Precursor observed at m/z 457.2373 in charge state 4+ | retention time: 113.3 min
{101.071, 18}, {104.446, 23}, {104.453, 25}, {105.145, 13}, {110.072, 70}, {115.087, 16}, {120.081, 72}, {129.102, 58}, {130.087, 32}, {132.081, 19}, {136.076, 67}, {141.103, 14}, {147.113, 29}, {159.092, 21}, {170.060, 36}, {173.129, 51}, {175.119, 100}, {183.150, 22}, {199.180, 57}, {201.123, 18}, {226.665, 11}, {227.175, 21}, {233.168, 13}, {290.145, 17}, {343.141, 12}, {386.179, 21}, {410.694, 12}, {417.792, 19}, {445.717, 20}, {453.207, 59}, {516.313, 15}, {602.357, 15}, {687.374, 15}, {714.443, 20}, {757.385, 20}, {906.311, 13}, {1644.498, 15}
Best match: RNDPQAHALLGSLYDR
Certainty: 0.90
Other candidates: none found
Mass error: -1.6 ppm; Backbone bonds with an ion: 5 of 15; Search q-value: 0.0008
Ion assignments: 101.071 is Q immonium, 110.072 is H immonium, 136.076 is Y immonium, 175.119 is y1, 290.145 is y2, 386.179 is b3, 445.717 is b8²⁺, 453.207 is y3, 687.374 is b13²⁺

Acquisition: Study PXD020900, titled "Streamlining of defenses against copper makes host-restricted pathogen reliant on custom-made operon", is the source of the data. Source organism: Bordetella bronchiseptica. Sample conditions: material: cells; medium: Stainer-Scholte medium. The sample was digested using trypsin. Data were collected on Q Exactive.